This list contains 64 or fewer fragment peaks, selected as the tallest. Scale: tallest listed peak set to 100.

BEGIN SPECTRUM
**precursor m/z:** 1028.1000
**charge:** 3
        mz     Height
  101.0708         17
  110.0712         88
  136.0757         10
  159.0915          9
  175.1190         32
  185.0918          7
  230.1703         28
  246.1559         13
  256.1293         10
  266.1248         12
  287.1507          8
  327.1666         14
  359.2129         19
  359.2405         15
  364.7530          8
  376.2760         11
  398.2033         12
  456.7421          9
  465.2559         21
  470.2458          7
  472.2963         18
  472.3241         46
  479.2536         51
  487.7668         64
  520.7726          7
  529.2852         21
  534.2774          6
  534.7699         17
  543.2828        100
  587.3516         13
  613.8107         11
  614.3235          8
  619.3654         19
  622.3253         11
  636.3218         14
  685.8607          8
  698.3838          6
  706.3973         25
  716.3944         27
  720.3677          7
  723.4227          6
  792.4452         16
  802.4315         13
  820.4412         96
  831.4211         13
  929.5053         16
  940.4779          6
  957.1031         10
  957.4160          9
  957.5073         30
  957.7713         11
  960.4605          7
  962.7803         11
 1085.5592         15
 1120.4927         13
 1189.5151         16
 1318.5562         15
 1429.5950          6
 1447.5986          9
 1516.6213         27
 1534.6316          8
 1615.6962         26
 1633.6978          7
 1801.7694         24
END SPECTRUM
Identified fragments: 175.1190 y1 | 246.1559 y2 | 359.2405 y3 | 472.3241 y4 | 587.3516 y5 | 716.3944 y6 | 831.4211 y7 | 960.4605 y8 | 1120.4927 y9 | 359.2129 b1 | 472.2963 b2 | 619.3654 b3 | 706.3973 b4 | 820.4412 b5 | 957.5073 b6 | 479.2536 b6++ | 1085.5592 b7 | 543.2828 b7++ | 636.3218 b8++ | 685.8607 b9++ | 698.3838 y6-H2O | 1189.5151 y10-H3PO4 | 1318.5562 y11-H3PO4 | 1447.5986 y12-H3PO4 | 802.4315 b5-H2O | 940.4779 b6-NH3 | 470.2458 b6-H2O++ | 534.2774 b7-H2O++ | 534.7699 b7-NH3++ | 720.3677 b10-H3PO4++ | 792.4452 a5 | 929.5053 a6 | 266.1248 int. HQ | 101.0708 Imm-Q | 110.0712 Imm-H | 159.0915 Imm-W | 230.1703 whole tag
Proposed sequence: [TMT6plex]-ELFSNHQWVS[Phospho]EES[Phospho]C[Carbamidomethyl]EDEDILAR
Estimated confidence: 0.99
Modifications: a TMT 6/10/11-plex tag on the N-terminus, phosphorylation on S10, phosphorylation on S13 and carbamidomethylation on C14
Elemental formula: C122[13C]4H191N32[15N]O51P2S
Backbone bonds with an ion: 18 of 21
Protein: Tyrosine-protein phosphatase non-receptor type 1 (Ptpn1, P20417)
Location: 326-347
Species: Rattus norvegicus
Order not shown by the fragments: S10-S13

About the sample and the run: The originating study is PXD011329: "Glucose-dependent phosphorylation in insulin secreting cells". Organism(s): Rattus norvegicus. Conditions of this sample: strain: INS-1E; material: cell lysate; medium: Krebs-Ringer bicarbonate HEPES buffer; extract: TiO2 phosphopeptide-enriched; multiplexed conditions: high glucose 16.7 mM and low glucose 2.5 mM at 5, 30 and 60 min. Peptides were generated by digestion with trypsin. What were the spectra measured on? LTQ Orbitrap Elite.